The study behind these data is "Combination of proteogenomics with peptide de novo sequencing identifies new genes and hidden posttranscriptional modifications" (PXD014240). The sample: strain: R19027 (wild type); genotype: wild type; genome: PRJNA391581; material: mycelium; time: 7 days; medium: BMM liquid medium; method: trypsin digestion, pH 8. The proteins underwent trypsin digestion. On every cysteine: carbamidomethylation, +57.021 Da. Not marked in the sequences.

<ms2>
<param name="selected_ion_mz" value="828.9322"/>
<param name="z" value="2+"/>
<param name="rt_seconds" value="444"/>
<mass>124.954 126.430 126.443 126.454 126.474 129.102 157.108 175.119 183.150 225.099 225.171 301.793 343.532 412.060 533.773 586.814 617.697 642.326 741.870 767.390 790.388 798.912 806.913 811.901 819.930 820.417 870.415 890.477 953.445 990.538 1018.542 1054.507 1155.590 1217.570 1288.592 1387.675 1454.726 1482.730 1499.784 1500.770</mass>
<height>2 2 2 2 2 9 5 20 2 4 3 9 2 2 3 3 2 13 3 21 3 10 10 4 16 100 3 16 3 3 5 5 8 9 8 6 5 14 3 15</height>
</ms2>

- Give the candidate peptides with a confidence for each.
    RIVAYTGEGAHQAQR (prob. 99%)

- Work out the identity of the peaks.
    175.119 y1+
  767.390 y7+
  953.445 y9+
  1054.507 y10+
  1217.570 y11+
  1288.592 y12+
  1387.675 y13+
  1500.770 y14+
  890.477 b8+
  1018.542 b10+
  1155.590 b11+
  642.326 b12++
  1482.730 b14+
  741.870 b14++
  157.108 y1-H2O+
  990.538 a10+
  819.930 prec-H2O++
  820.417 prec-NH3++

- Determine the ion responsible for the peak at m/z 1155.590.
  You are looking at b11+ at m/z 1155.590, which corresponds to the first 11 residues (RIVAYTGEGAH), charge 1+.